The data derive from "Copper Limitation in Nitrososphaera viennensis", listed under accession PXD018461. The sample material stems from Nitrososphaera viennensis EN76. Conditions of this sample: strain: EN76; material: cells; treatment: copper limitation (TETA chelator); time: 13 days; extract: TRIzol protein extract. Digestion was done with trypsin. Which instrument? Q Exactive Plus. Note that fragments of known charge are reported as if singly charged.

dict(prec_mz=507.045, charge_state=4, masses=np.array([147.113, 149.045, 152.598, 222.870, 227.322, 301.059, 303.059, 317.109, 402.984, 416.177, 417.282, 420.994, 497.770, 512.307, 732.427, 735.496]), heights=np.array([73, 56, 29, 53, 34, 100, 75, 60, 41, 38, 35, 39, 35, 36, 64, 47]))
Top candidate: DVKLPIVVSNDIESVAKAK
Estimated probability: 60%
Fragment assignments: 147.113 [y1]; 317.109 [internal-SND]; 416.177 [internal-VSND]; 417.282 [y4]; 732.427 [y7]